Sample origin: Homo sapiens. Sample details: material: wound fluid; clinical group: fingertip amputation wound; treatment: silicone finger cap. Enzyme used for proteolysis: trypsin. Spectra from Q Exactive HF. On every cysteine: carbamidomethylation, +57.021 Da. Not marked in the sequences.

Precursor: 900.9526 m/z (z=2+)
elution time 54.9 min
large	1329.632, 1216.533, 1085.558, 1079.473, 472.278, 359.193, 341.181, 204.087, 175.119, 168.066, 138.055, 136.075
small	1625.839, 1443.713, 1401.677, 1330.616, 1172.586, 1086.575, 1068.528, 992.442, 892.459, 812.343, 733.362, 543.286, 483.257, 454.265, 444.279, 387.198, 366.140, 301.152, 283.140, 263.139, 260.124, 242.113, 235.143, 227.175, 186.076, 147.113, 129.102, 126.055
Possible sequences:
1. SATVILHSGSDMVQAER (prob. 0.99)
Elemental formula: C74H125N23O27S
Calculated mass: 1799.8836 Da
Precursor mass error: +3.9 ppm
Share of listed intensity explained: 39%
Backbone bonds with an ion: 8 of 16
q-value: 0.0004
Measured neutral mass: 1799.891 Da
Cleavage: one end was not made by the enzyme
Marked peaks:
* 175.119 = y1
* 733.362 = y6
* 992.442 = y9
* 1079.473 = y10
* 1216.533 = y11
* 1329.632 = y12
* 260.124 = b3
* 359.193 = b4
* 472.278 = b5
* 1068.528 = b11
* 242.113 = b3-H2O
* 341.181 = b4-H2O
* 454.265 = b5-H2O
* 444.279 = a5